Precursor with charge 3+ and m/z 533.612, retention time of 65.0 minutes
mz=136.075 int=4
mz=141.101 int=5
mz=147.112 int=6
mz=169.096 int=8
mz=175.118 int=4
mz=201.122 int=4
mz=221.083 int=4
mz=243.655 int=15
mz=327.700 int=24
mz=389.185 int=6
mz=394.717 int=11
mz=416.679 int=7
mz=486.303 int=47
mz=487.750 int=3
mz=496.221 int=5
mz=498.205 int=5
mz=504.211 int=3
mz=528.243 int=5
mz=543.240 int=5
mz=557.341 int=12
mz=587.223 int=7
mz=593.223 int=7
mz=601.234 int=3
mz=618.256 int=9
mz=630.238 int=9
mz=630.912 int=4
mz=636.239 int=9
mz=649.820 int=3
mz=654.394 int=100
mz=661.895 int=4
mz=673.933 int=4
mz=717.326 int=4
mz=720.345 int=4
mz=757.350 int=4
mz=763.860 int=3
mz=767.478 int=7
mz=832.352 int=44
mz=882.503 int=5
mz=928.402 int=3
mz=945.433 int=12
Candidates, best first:
- C[Carboxymethyl]KVN[Deamidated]NVDLPAPITR - probable, 90%
- C[Carboxymethyl]KVNN[Deamidated]VDLPAPITR - outside chance, 10%
Mods: carboxymethylation on C1 and deamidation on N4 | Formula: C68H115N19O23S | Intensity explained: 74% | Backbone bonds with an ion: 9 of 13 | Neutral mass: 1597.814 Da | Order taken from the database: C1-V3, P11-T13
Marked peaks, taking the likeliest candidate: 175.118 (y1+ +R); 486.303 (y4+ +PIT); 243.655 (y4++); 557.341 (y5+ +A); 654.394 (y6+ +P); 327.700 (y6++); 767.478 (y7+ +L); 882.503 (y8+ +D); 389.185 (b3+ +C[Carboxymethyl]KV); 504.211 (b4+ +N[Deamidated]); 618.256 (b5+ +N); 717.326 (b6+ +V); 832.352 (b7+ +D); 416.679 (b7++); 945.433 (b8+ +L); 601.234 (b5-NH3+); 928.402 (b8-NH3+); 141.101 (PA-CO internal); 169.096 (PA internal)

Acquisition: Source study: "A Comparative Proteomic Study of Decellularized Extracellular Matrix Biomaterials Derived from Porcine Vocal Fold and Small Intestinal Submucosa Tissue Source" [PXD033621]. Species sampled: Sus scrofa. Sample details: material: vocal fold; treatment: native (not decellularized). Peptides were produced with trypsin as the protease. Spectrometer: Orbitrap Fusion.